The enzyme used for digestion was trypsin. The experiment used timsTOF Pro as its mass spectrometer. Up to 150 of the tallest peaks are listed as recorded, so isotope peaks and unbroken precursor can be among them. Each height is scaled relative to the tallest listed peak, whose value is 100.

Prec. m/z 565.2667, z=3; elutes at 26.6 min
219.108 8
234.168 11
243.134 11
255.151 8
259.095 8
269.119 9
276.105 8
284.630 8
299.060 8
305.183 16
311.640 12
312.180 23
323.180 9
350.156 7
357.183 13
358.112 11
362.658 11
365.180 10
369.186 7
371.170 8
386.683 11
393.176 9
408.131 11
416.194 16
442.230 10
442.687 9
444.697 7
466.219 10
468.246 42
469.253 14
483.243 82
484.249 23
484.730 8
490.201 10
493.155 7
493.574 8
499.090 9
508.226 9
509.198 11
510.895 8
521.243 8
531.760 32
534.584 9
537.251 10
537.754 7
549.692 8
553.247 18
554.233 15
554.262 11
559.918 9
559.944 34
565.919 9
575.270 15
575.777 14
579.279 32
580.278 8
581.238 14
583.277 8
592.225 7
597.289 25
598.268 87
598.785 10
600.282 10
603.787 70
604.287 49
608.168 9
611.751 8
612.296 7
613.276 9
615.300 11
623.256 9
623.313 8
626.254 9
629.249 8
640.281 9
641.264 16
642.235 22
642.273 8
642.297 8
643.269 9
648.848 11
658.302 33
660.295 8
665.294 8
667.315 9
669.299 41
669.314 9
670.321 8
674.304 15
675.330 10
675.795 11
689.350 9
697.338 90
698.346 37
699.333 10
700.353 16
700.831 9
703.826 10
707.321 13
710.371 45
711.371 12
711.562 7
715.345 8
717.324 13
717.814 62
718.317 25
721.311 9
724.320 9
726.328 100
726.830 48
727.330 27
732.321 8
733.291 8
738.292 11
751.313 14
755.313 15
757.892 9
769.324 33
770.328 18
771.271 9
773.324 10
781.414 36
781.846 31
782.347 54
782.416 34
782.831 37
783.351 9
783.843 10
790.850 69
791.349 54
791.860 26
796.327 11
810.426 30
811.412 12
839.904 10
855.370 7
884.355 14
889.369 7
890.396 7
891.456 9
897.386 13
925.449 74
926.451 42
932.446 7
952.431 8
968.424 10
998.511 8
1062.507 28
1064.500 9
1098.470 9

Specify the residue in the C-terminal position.
Arginine, i.e. R.

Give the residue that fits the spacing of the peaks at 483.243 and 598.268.
Taking the difference yields 115.025, in agreement with aspartate (D), residue mass 115.027.

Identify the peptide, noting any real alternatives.
1. LENMGSHDIVDGNHR	99%

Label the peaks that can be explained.
y13^2 (726.328), y6 (697.338), y5 (598.268), y4 (483.243), y8 (925.449), y11^2 (603.787), y14^2 (790.850), y13-NH3^2 (717.814), y14^2 M+1 (791.349), y14-NH3^2 (782.347), y11^2 M+1 (604.287), y13^2 M+1 (726.830), y8 M+1 (926.451), y12^2 (669.299), y6 M+1 (698.346), b7 (769.324), y9^2 (531.760), y14-H2O^2 (781.846), y7 (810.426), y9 (1062.507), y13^2 M+2 (727.330), y13-NH3^2 M+1 (718.317), y4 M+1 (484.249), y2 (312.180), b7 M+1 (770.328), y10^2 (575.270), b7-H2O (751.313), y5-NH3 (581.238), b8 (884.355), y13-H2O^2 (717.324), b3 (357.183), b2 (243.134), y4-NH3 (466.219), b8^2 (442.687), y12-H2O^2 (660.295)

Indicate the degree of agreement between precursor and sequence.
Theoretical m/z = 565.2619, thus error = +8.5 ppm.

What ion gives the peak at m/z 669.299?
At m/z 669.299 the ion is y12^2, which denotes the last 12 residues (MGSHDIVDGNHR), charge 2+.